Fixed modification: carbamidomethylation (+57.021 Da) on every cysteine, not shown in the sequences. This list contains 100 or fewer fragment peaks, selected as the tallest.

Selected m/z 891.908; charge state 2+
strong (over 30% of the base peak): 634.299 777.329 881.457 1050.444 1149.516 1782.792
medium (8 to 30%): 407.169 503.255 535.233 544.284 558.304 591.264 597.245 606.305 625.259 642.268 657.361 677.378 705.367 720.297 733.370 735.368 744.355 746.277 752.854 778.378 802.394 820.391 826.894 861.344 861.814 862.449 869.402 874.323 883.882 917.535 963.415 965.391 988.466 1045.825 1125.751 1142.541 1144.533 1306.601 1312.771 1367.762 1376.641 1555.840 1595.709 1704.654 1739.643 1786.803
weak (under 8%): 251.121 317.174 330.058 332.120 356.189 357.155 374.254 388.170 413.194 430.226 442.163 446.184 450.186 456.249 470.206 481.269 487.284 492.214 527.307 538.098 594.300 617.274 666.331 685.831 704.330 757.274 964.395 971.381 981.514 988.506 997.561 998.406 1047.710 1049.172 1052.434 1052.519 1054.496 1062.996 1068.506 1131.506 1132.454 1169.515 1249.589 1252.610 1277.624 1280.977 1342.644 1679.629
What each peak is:
591.264 y5
720.297 y6
777.329 y7
963.415 y8
1050.444 y9
1149.516 y10
1376.641 y13
752.854 y14 2+
407.169 b3
535.233 b5
634.299 b6
733.370 b7
820.391 b8
1249.589 b12
1131.506 y10-H2O
617.274 b6-NH3
802.394 b8-H2O
988.466 b9-H2O
251.121 a2
606.305 a6
ID: MFQAGVVSWGEGCAQR
Confidence in the match: firm
Alternative assignments: none
Elemental formula: C76H115N23O23S2
Monoisotopic mass: 1781.7978 Da
Share of listed intensity explained: 39%
From protein: Suppressor of tumorigenicity 14 protein homolog (St14, P56677)
Residues: 818-833
Precursor neutral mass: 1781.801 Da
Order not fixed by the main ion series: M1-F2, A4-G5, C13-R16

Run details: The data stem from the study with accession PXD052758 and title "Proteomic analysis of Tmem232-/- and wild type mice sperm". Material from Mus musculus was analysed. Sample details: material: sperm from caudal epididymis; time: 8 weeks old; multiplexed genotypes: Tmem232 knockout and wild type. The protease used was trypsin. The mass spectrometer used for acquisition was timsTOF Pro. Where isotope peaks gave a fragment's charge, it was converted to its singly charged m/z.